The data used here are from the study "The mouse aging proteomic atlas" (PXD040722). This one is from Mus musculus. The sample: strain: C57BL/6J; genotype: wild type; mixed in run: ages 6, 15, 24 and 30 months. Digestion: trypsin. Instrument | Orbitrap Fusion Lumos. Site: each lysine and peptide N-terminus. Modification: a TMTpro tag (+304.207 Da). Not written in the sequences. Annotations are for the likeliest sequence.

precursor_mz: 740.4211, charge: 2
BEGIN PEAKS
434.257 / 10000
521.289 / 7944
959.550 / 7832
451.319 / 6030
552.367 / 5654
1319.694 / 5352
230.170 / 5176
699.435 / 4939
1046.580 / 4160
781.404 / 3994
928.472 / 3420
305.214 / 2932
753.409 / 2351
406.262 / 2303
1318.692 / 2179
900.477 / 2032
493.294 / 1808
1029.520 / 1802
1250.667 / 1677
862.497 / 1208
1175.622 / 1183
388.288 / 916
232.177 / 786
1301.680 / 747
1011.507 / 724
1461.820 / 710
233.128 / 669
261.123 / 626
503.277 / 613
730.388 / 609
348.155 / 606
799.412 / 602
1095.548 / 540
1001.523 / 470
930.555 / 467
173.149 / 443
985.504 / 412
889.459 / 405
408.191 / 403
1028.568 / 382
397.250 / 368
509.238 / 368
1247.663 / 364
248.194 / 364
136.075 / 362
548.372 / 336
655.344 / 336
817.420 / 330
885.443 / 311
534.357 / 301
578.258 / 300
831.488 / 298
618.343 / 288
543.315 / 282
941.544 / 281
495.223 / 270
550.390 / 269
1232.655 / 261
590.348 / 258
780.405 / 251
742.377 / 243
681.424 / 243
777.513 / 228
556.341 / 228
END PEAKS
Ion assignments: 451.32 [y1] | 552.37 [y2] | 699.44 [y3] | 862.50 [y4] | 959.55 [y5] | 1046.58 [y6] | 434.26 [b1] | 521.29 [b2] | 618.34 [b3] | 781.40 [b4] | 928.47 [b5] | 1029.52 [b6] | 534.36 [y2-H2O] | 681.42 [y3-H2O] | 941.54 [y5-H2O] | 1028.57 [y6-H2O] | 503.28 [b2-H2O] | 1011.51 [b6-H2O] | 406.26 [a1] | 493.29 [a2] | 590.35 [a3] | 753.41 [a4] | 900.48 [a5] | 1001.52 [a6] | 233.13 [PY-CO internal] | 261.12 [PY internal] | 348.16 [SPY internal] | 408.19 [PYF internal] | 495.22 [SPYF internal] | 509.24 [PYFT internal] | 136.08 [imm Y] | 305.21 [intact tag]
Peptide: ESPYFTK (prob. 99%)
Mods: only the fixed ones
Chemical formula: C57[13C]14H108N10[15N]4O19
Calculated monoisotopic mass: 1478.8266 Da
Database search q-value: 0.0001
From protein: Titin (Ttn, A2ASS6)
Location: 5279-5285
Precursor neutral mass: 1478.828 Da
Residues whose order the peaks leave open: none